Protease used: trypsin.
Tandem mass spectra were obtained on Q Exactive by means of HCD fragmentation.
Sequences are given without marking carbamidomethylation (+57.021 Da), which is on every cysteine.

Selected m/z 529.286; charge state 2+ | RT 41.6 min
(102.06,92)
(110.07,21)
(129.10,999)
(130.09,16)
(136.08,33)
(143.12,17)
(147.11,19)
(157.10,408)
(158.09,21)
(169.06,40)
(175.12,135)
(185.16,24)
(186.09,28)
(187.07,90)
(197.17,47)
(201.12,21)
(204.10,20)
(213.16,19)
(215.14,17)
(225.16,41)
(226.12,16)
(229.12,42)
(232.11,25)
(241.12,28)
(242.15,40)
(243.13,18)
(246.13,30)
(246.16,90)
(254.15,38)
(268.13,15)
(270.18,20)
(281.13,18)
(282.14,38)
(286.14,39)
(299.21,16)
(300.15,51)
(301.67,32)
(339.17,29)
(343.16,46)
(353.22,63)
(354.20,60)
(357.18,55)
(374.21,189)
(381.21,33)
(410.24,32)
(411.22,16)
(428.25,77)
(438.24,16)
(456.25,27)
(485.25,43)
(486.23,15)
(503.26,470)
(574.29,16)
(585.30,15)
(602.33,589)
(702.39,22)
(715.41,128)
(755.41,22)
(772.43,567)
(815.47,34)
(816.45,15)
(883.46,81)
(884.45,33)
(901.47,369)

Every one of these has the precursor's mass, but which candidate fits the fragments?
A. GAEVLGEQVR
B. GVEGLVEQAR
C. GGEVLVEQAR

B

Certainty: 0.99
Marked peaks: 175.12: y(1); 246.16: y(2); 374.21: y(3); 503.26: y(4); 602.33: y(5); 301.67: y(5)^2+; 715.41: y(6); 772.43: y(7); 901.47: y(8); 157.10: b(2); 286.14: b(3); 343.16: b(4); 456.25: b(5); 158.09: y(1)-NH3; 485.25: y(4)-H2O; 486.23: y(4)-NH3; 585.30: y(5)-NH3; 755.41: y(7)-NH3; 884.45: y(8)-NH3; 268.13: b(3)-H2O; 438.24: b(5)-H2O; 129.10: a(2); 428.25: a(5); 169.06: internal EG-H2O; 185.16: internal LV-CO; 187.07: internal EG; 201.12: internal VE-CO; 213.16: internal LV; 229.12: internal VE; 270.18: internal GLV; 282.14: internal EGL-H2O; 300.15: internal EGL; 102.06: immonium E